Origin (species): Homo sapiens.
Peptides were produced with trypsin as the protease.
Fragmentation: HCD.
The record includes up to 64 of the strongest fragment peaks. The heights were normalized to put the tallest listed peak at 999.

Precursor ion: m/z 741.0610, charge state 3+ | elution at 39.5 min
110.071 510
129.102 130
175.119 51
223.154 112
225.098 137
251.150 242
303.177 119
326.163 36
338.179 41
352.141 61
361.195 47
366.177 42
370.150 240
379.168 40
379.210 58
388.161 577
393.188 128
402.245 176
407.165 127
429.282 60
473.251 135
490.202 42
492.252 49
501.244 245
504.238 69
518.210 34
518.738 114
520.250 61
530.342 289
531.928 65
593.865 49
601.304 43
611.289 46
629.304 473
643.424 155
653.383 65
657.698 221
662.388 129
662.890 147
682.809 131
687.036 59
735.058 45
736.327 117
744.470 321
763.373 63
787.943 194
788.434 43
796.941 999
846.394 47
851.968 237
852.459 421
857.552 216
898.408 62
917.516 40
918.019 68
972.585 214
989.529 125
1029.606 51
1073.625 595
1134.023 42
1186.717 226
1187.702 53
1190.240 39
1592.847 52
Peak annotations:
* 175.119 = y1
* 303.177 = y3
* 402.245 = y4
* 530.342 = y5
* 643.424 = y6
* 744.470 = y7
* 857.552 = y8
* 429.282 = y8 2+
* 972.585 = y9
* 1073.625 = y10
* 1186.717 = y11
* 593.865 = y11 2+
* 662.388 = y12 2+
* 796.941 = y15 2+
* 917.516 = y17 2+
* 657.698 = y18 3+
* 388.161 = b3
* 501.244 = b4
* 629.304 = b5
* 898.408 = b8
* 682.809 = b12 2+
* 653.383 = y12-H2O 2+
* 787.943 = y15-H2O 2+
* 788.434 = y15-NH3 2+
* 851.968 = y16-H2O 2+
* 852.459 = y16-NH3 2+
* 370.150 = b3-H2O
* 611.289 = b5-H2O
* 473.251 = a4
* 601.304 = a5
* 735.058 = precursor-H2O 3+
* 223.154 = HL-CO internal
* 225.098 = SH internal
* 251.150 = HL internal
* 338.179 = SHL internal
* 366.177 = DHL internal
* 379.210 = HLQ internal
* 407.165 = PGDH internal
* 520.250 = PGDHL internal
* 110.071 = imm H
* 662.890 = y12 2+ M+1
* 918.019 = y17 2+ M+1
Top hit: YSHLQPGDHLTDITLKVAGR - 99%
Monoisotopic mass: 2220.1651 Da; Intensity explained: 85%; Protein's organism: Homo sapiens; Measured neutral mass: 2220.161 Da; Order not shown by the fragments: Y1-S2, P6-D8, A18-G19